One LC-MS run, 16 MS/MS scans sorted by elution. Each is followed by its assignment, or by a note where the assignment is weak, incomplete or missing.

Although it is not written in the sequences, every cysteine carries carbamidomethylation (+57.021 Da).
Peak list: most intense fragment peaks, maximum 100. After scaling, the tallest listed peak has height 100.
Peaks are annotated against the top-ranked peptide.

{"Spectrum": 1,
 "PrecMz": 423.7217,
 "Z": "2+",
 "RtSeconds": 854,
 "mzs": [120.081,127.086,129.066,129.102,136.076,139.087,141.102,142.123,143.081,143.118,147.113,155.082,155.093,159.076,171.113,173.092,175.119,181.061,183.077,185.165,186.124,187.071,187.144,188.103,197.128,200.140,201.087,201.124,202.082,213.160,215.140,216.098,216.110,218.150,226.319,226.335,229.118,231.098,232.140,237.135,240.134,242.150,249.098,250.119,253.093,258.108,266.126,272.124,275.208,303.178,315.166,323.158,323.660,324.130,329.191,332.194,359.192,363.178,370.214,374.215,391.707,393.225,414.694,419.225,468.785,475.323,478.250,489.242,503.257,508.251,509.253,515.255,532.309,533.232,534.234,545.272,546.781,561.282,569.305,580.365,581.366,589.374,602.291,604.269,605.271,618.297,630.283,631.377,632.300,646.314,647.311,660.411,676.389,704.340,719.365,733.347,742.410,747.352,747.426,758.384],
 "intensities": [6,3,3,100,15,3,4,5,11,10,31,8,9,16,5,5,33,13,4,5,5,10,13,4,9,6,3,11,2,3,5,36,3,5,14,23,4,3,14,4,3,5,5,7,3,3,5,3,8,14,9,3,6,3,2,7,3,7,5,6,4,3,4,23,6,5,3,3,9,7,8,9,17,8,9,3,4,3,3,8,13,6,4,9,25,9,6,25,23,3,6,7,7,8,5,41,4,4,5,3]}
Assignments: 175.119: y1; 187.144: a2; 197.128: b2-H2O; 215.140: b2; 374.215: y3; 503.257: y4; 632.300: y5; 733.347: y6
Peptide: ITEEQAR
Assignment confidence: 70%
Lower-ranked matches: none

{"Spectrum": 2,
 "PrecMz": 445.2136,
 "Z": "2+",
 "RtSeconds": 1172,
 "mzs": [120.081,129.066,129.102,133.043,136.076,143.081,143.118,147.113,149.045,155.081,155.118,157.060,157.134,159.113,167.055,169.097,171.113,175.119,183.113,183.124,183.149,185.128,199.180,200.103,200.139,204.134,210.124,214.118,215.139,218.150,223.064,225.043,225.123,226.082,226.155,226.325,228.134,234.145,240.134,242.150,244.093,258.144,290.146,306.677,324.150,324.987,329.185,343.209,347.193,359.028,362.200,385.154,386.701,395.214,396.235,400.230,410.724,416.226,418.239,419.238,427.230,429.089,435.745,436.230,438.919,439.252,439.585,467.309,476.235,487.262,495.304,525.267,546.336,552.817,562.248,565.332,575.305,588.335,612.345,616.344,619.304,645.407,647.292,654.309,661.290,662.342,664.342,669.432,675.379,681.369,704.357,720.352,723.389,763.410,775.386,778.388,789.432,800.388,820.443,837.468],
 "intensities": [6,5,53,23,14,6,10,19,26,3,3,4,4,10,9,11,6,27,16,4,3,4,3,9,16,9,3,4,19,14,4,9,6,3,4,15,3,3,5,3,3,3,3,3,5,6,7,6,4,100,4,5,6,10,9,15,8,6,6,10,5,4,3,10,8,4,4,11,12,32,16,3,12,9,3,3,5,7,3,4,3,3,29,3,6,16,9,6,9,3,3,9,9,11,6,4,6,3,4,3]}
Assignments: 133.043: imm C(cam); 175.119: y1; 215.139: a2; 225.123: b2-H2O; 324.150: y6++; 343.209: y3; 385.154: b3-H2O; 400.230: y4; 487.262: y5; 647.292: y6
Peptide: ELCSGPAR
Assignment confidence: 85%
Lower-ranked matches: none
PTMs: only the fixed ones | Calculated monoisotopic mass: 888.4124 Da | Error: +0.3 ppm | Share of listed intensity explained: 18%

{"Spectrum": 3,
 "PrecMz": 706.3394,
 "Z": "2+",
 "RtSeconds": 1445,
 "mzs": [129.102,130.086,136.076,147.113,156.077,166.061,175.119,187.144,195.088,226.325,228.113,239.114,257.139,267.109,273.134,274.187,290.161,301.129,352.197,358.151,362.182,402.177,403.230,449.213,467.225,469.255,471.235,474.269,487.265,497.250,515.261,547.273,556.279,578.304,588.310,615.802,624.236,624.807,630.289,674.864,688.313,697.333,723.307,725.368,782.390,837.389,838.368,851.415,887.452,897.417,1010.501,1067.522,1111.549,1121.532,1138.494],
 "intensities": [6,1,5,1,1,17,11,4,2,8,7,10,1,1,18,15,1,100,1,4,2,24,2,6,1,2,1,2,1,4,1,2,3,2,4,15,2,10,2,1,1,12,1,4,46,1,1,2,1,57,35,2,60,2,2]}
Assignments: no assignments
Peptide: no confident match

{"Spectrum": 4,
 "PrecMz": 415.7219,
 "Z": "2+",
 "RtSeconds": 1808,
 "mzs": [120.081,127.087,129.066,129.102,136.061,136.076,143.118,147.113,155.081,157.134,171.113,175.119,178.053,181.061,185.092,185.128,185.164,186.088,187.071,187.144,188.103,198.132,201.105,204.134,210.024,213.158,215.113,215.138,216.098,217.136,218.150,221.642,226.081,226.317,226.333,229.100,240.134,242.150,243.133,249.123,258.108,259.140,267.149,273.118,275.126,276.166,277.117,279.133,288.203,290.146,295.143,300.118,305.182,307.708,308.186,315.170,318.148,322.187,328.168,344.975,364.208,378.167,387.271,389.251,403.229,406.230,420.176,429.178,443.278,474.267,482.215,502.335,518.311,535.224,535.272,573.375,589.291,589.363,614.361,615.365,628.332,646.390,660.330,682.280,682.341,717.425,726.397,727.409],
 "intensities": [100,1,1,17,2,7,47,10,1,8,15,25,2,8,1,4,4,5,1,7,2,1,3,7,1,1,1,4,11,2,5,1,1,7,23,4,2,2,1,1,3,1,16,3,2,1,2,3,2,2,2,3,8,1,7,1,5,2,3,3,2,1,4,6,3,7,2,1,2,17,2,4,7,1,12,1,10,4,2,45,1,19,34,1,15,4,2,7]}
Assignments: 175.119: y1; 258.108: b2; 288.203: y2; 403.229: y3; 474.267: y4
Peptide: QEVADLR
Assignment confidence: 35%
Lower-ranked matches: ALENDLR - 10%
Different peptides fit this precursor.
Likely co-fragmented peptide: FFETSAK (2+), giving 147.113: y1; 218.150: y2; 295.143: b2; 305.182: y3; 406.230: y4; 535.272: y5; 682.341: y6

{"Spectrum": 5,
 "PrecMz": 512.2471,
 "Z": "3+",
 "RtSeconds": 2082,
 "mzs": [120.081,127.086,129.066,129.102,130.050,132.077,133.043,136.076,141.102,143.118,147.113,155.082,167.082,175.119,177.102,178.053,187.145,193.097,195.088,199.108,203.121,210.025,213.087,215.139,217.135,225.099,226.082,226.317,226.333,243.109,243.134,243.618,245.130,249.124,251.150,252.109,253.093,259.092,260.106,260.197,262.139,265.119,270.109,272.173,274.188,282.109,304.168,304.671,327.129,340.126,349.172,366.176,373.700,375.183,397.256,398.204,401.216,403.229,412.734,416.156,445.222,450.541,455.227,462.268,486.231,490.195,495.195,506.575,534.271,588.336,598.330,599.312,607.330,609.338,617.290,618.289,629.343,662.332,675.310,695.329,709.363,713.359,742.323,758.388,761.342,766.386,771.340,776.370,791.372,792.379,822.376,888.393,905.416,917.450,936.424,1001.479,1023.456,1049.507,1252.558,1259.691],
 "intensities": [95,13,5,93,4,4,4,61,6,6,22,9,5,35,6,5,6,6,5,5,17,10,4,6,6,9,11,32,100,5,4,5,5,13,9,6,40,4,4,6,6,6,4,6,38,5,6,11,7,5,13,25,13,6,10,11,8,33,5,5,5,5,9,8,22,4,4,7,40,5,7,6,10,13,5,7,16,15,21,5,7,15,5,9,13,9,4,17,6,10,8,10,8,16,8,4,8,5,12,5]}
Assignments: 120.081: imm F; 133.043: imm C(cam); 175.119: y1; 272.173: y2; 401.216: y3; 506.575: p-NH3+++; 662.332: y5; 776.370: y6; 1001.479: y8-H2O
Peptide: ECIIKDNNFEPR
Assignment confidence: 25%
Lower-ranked matches: none
Likely co-fragmented peptide: KGPNGYGFNLHSDK (3+), giving 147.113: y1; 262.139: y2; 349.172: y3; 486.231: y4; 713.359: y6; 917.450: y8

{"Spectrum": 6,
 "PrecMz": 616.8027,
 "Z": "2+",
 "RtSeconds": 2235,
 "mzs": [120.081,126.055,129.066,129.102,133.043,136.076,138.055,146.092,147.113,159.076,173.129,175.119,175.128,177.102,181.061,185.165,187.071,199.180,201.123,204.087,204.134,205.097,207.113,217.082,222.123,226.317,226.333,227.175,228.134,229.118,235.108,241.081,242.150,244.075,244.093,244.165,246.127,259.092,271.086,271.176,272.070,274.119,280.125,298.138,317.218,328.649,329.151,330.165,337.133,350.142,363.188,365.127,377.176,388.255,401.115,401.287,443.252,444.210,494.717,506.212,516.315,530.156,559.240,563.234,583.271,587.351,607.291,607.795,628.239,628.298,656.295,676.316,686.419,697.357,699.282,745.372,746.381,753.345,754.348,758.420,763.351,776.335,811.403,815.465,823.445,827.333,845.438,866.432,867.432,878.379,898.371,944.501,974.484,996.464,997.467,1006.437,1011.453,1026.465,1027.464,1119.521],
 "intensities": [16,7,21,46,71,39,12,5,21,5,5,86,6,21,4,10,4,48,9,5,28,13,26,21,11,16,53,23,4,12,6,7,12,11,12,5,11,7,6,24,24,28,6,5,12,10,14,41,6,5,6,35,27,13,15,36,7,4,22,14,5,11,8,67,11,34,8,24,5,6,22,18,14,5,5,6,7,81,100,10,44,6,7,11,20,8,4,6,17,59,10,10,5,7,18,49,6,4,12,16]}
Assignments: 129.102: y1-H2O; 133.043: imm C(cam); 147.113: y1; 204.134: y2; 271.086: b2-H2O; 272.070: b2-NH3; 317.218: y3; 388.255: y4; 401.115: b3-NH3; 516.315: y5; 530.156: b4-NH3; 587.351: y6; 607.795: p-H2O++; 628.239: b5-H2O; 686.419: y7; 699.282: b6-H2O; 815.465: y8; 827.333: b7-H2O; 898.371: b8-H2O; 944.501: y9; 1011.453: b9-H2O
Peptide: QCEEVAQALGK
Assignment confidence: 90%
Lower-ranked matches: none
PTMs: only the fixed ones | Calculated monoisotopic mass: 1231.5867 Da | Error: +3.4 ppm | Share of listed intensity explained: 21%
Likely co-fragmented peptide: GFCLPPHCSR (2+), giving 175.119: y1; 205.097: b2; 365.127: b3; 559.240: y4; 656.295: y5; 753.345: y6; 866.432: y7; 1026.465: y8

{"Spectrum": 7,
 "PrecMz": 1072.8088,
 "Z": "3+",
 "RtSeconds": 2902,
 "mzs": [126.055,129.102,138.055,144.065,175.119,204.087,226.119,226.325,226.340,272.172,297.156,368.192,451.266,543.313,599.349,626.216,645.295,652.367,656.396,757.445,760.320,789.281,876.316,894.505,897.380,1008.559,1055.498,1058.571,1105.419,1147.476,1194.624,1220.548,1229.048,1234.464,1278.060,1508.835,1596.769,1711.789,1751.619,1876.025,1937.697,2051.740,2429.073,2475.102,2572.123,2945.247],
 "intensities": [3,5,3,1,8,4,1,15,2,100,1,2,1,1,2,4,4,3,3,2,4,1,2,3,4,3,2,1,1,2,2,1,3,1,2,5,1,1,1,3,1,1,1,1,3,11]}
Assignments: no assignments
Peptide: no confident match

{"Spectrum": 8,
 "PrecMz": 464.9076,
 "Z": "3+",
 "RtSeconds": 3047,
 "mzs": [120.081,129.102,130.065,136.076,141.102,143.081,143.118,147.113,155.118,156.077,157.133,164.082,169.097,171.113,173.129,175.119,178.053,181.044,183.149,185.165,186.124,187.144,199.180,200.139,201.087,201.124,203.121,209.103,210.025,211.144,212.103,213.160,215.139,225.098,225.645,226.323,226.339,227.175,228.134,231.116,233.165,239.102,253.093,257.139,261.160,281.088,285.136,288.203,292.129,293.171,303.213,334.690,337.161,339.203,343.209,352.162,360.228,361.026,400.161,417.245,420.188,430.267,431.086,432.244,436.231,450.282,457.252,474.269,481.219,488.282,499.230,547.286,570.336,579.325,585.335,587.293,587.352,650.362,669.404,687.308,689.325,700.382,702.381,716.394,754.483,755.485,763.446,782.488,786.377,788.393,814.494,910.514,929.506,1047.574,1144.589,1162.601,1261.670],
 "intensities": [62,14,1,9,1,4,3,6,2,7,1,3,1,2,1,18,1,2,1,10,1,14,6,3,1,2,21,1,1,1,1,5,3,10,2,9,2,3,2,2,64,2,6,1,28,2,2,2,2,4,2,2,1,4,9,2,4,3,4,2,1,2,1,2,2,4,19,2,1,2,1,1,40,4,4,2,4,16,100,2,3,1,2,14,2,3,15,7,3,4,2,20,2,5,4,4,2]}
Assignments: no assignments
Peptide: unidentified
Several fragments fit a peptide of similar m/z: FIVLNPAR (2+), giving 175.119: y1; 261.160: b2; 343.209: y3; 360.228: b3; 457.252: y4; 570.336: y5; 587.352: b5; 669.404: y6; 782.488: y7

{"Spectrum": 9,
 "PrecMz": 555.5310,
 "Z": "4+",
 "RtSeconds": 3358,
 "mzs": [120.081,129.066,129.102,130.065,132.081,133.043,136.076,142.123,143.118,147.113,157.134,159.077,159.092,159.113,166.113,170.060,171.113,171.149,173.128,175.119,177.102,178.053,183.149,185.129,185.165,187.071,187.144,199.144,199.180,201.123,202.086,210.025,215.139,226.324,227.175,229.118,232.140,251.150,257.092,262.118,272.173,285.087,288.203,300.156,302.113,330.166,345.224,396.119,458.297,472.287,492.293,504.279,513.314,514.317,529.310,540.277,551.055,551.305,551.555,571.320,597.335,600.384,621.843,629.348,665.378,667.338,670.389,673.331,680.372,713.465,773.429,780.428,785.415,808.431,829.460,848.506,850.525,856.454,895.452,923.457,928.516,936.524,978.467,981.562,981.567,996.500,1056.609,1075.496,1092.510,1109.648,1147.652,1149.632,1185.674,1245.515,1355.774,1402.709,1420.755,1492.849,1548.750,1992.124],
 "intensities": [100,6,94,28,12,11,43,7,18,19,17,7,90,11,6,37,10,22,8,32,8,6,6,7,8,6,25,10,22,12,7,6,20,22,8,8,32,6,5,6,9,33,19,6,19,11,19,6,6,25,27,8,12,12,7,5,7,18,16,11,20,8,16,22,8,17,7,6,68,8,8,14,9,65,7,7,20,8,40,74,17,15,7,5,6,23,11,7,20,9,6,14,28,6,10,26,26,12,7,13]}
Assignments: no assignments
Peptide: none found
Several fragments fit a peptide of similar m/z: GGFCNFMHLKPISR (3+), giving 175.119: y1; 262.118: b3; 472.287: y4; 600.384: y5; 713.465: y6; 850.525: y7; 981.567: y8; 1402.709: y11

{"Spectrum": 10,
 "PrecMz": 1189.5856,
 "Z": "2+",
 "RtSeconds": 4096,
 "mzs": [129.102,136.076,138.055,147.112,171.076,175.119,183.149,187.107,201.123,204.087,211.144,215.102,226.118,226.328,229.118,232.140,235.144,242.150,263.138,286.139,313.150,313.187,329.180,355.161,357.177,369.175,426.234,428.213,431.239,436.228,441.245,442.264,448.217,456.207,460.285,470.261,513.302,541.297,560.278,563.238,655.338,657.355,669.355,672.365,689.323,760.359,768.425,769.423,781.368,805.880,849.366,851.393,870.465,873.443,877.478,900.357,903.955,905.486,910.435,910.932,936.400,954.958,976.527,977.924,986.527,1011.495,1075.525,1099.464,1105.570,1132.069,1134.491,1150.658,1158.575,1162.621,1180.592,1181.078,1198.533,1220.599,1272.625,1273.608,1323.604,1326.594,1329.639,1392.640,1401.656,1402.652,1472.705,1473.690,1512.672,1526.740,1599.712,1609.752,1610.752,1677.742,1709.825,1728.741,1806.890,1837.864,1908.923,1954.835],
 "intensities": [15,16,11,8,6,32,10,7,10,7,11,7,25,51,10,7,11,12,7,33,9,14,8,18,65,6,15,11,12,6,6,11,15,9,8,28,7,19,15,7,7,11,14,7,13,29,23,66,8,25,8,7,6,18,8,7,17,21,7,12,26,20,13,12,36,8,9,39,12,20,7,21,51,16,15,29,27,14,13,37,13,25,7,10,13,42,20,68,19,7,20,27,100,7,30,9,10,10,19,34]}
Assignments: no assignments
Peptide: unassigned

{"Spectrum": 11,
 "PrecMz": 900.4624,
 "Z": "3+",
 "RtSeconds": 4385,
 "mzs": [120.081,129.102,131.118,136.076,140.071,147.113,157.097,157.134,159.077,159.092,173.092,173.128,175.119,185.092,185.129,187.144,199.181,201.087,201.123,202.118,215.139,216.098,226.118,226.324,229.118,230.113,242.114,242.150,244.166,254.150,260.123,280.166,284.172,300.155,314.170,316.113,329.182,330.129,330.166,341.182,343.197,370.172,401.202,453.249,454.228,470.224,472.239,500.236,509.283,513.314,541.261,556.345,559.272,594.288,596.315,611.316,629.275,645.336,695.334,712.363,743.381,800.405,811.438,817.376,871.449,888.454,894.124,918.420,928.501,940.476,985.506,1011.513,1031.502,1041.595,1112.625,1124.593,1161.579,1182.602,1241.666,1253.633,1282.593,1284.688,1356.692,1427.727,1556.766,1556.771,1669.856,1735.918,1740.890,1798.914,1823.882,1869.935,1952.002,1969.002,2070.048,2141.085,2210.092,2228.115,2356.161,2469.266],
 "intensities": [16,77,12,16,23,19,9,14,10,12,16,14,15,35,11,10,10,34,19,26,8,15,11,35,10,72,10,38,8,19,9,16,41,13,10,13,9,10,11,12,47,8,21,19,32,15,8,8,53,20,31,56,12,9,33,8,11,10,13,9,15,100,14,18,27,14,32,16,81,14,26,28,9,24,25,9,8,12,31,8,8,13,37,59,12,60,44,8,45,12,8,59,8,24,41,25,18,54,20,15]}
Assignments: no assignments
Peptide: unidentified

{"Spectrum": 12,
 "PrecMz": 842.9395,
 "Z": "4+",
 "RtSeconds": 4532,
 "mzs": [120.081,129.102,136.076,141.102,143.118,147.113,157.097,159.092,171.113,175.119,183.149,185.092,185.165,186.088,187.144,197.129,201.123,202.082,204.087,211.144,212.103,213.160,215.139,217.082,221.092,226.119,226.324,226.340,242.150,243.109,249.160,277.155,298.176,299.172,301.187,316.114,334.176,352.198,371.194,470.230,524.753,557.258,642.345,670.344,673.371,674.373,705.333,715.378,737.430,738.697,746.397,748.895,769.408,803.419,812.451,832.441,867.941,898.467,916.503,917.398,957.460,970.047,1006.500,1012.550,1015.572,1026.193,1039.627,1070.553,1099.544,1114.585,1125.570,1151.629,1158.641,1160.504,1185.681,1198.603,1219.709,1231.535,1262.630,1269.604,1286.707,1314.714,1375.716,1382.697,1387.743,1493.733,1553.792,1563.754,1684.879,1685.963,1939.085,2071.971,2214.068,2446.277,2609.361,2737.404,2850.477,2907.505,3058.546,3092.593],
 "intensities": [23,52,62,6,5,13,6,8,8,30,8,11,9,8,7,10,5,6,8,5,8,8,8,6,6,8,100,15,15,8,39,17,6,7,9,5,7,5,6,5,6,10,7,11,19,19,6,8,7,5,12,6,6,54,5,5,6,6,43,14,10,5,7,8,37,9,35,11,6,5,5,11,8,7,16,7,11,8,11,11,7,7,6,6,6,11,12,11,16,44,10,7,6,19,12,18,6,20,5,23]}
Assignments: 120.081: imm F; 136.076: imm Y; 175.119: y1; 243.109: GQG internal; 249.160: a2; 277.155: b2; 299.172: LGQ internal; 334.176: b3; 970.047: y16++; 1151.629: y19++; 1219.709: y10; 1684.879: p++; 1939.085: y16; 2446.277: y21; 2609.361: y22; 2737.404: y23; 2850.477: y24; 2907.505: b26; 3092.593: y27
Peptide: YLGQGLQYGSFTDLRHPTDLLSHPLPMRR
Assignment confidence: 90%
Lower-ranked matches: none
PTMs: none | Calculated monoisotopic mass: 3367.7248 Da | Error: +1.2 ppm | Share of listed intensity explained: 26%

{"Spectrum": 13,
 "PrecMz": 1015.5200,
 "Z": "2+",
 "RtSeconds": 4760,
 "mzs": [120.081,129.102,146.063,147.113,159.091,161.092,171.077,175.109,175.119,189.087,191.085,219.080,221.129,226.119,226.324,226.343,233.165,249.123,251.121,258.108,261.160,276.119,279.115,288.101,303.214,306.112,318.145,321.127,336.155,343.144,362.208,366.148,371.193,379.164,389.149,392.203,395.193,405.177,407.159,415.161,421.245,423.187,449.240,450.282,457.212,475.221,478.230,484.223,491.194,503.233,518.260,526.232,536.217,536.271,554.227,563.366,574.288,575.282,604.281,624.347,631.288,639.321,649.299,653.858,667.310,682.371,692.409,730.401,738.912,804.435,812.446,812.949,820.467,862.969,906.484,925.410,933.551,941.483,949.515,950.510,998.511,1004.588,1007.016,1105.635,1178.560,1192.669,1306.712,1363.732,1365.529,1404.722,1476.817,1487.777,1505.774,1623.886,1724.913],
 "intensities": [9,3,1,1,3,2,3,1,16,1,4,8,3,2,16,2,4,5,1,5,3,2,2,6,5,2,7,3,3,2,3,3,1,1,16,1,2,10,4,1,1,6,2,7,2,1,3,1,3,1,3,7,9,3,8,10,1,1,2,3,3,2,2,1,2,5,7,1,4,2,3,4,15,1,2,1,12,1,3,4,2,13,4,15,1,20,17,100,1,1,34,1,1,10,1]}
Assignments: no assignments
Peptide: unassigned

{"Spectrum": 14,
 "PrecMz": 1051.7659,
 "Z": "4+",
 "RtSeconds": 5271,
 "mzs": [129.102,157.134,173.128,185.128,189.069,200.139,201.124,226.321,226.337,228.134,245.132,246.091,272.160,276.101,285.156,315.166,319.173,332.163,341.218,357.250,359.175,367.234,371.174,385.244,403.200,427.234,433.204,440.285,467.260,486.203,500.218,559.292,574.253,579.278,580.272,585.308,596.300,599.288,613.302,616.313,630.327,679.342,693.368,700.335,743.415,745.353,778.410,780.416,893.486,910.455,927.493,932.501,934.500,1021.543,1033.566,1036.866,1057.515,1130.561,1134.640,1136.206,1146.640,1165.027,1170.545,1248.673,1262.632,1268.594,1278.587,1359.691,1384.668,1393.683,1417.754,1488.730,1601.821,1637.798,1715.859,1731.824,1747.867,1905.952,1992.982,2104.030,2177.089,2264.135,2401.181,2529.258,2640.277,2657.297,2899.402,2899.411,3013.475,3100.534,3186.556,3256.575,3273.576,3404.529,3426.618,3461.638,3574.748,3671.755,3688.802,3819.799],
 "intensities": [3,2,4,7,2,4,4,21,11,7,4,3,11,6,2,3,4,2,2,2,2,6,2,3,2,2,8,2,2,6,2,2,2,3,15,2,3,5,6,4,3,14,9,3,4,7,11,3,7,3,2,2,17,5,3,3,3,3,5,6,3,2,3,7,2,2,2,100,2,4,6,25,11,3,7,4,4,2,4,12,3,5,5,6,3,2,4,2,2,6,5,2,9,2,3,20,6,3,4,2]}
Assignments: no assignments
Peptide: unassigned
Several fragments fit a peptide of similar m/z: GMSLNLEPDNVGVVVFGNDK (2+), giving 189.069: b2; 276.101: b3; 433.204: y4; 580.272: y5; 616.313: b6; 679.342: y6; 745.353: b7; 778.410: y7; 934.500: y9; 1033.566: y10; 1170.545: b11; 1262.632: y12; 1359.691: y13; 1488.730: y14; 1601.821: y15; 1715.859: y16

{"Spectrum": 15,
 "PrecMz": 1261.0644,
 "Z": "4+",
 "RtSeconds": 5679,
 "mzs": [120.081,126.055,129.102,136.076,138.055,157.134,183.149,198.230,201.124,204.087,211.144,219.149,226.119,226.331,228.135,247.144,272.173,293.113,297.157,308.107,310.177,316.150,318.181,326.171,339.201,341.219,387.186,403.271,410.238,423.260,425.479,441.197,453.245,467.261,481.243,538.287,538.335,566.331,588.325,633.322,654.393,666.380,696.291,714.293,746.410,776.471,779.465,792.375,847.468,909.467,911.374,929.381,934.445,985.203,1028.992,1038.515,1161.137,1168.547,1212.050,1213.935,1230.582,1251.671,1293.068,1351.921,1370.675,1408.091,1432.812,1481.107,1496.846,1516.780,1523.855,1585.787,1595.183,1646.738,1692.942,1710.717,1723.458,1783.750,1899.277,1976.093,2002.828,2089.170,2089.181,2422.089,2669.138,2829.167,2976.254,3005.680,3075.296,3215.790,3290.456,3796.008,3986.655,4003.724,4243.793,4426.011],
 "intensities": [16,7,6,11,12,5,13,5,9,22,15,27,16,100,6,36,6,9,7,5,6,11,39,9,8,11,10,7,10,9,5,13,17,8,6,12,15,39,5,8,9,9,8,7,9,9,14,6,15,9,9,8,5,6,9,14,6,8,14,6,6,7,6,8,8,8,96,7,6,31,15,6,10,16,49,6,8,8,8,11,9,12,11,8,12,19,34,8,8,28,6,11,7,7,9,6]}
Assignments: 120.081: imm F; 129.102: y1-H2O; 136.076: imm Y; 219.149: a2; 247.144: b2; 310.177: y2; 316.150: ISD internal; 318.181: b3; 326.171: PID internal; 387.186: AISD internal; 423.260: y3; 441.197: PIDD internal; 538.287: y4; 633.322: b6; 666.380: y5; 746.410: b7; 779.465: y6; 909.467: b8; 934.445: y15-NH3++; 1028.992: y17++; 1038.515: b9; 1168.547: y9; 1370.675: y11; 2422.089: y20; 2669.138: y22; 2829.167: y23; 2976.254: y24; 3075.296: y25; 3290.456: y27; 3986.655: y34-NH3; 4003.724: y34
Peptide: FVAISDLYEPIDDGSESQVFCSCSYDATTHFETTCNDIKDIYK
Assignment confidence: 90%
Lower-ranked matches: none
PTMs: only the fixed ones | Calculated monoisotopic mass: 5040.1940 Da | Error: +6.8 ppm | Share of listed intensity explained: 31%
Likely co-fragmented peptide: LPQAGVPLPPRVPEPSPATALPYPPLEATGLPSVVPR (3+), giving 211.144: b2; 272.173: y2; 339.201: b3; 410.238: b4; 467.261: b5; 566.331: b6; 654.393: y6; 776.471: b8; 1432.812: y14; 1692.942: y16; 1976.093: b20; 2089.181: b21; 3215.790: y31

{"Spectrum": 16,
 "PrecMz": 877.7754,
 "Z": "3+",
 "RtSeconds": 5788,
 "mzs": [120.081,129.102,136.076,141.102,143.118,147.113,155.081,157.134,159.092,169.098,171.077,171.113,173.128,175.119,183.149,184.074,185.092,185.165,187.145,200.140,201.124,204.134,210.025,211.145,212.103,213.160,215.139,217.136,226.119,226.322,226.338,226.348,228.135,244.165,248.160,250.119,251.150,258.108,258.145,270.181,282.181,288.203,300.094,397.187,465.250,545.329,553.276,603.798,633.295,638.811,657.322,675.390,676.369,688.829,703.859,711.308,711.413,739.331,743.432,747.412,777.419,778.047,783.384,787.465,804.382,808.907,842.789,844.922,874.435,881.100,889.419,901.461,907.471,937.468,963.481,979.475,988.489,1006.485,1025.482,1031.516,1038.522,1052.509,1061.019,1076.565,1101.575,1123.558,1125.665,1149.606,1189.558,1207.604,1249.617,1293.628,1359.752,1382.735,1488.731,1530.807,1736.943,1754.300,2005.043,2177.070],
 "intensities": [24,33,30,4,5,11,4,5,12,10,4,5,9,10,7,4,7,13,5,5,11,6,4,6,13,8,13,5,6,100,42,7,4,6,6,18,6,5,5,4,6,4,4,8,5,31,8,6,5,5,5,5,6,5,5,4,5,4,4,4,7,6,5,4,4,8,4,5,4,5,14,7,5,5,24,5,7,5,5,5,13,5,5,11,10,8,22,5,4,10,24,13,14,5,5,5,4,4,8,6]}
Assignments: no assignments
Peptide: no reliable match

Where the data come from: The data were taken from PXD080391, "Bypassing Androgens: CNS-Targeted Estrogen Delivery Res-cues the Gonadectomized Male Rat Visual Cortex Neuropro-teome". The biological material was derived from Rattus norvegicus. The study asks how androgen deprivation by orchiectomy changes the visual cortex proteome of male Brown Norway rats. It also tests whether brain-targeted estradiol delivery from DHED prodrug eye drops reverses these changes. The discovery comparison is intact (naive) versus orchiectomized rats, n=5 each; a second set compares orchiectomized rats given DHED or vehicle eye drops for 21 days. Protein cleavage by trypsin. For these measurements the instrument was Orbitrap Exploris 480.